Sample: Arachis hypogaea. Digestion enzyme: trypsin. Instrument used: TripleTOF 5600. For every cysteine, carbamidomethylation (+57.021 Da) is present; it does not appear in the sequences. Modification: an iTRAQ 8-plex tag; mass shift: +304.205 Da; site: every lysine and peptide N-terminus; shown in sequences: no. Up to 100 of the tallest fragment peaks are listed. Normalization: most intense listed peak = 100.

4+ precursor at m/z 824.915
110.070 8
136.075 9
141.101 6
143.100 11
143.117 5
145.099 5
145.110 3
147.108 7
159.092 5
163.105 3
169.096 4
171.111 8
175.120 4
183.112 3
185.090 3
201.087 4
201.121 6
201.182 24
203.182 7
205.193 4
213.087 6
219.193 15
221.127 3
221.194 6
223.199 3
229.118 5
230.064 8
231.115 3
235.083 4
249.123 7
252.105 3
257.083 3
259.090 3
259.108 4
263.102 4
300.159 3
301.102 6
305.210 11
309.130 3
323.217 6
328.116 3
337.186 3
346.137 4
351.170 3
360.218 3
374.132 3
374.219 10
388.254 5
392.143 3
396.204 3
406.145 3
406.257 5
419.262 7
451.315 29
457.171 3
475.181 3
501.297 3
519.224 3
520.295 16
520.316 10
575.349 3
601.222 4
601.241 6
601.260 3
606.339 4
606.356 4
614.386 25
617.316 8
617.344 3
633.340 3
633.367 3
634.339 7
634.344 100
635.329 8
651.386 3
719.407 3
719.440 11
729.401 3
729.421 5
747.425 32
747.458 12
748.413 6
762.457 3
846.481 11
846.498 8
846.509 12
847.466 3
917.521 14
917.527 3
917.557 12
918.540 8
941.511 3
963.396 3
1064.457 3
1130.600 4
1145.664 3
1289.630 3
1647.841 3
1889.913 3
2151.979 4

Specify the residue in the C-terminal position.
Lysine, symbol K.

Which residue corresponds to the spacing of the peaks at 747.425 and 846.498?
The spacing comes out at 99.073. That corresponds to valine (V), residue mass 99.068.

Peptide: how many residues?
It contains 23 residues.

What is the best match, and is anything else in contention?
TNNIVAVEFDTFTNHGYQDPDYK - secure, 99%

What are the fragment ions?
imm H 110.070, imm Y 136.075, whole tag 305.210, internal NHG 309.130, internal EFD-H2O 374.132, internal EFD 392.143, b1 406.257, y1 451.315, b2 520.295, a3 606.356, y2 614.386, b3-NH3 617.316, b3 634.344, y3 729.401, b4-H2O 729.421, b4 747.425, b5 846.498, b6 917.527, b8 1145.664, y8 1289.630, y13 1889.913, y15 2151.979

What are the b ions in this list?
b1, b2, b3, b4, b5, b6 and b8.

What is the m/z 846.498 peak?
You are looking at b5 at m/z 846.498, which corresponds to the first 5 residues (TNNIV), charge 1+.

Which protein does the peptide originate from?
Legume lectin domain-containing protein (Ahy_B09g098661, A0A444XRU7), residues 152 to 174.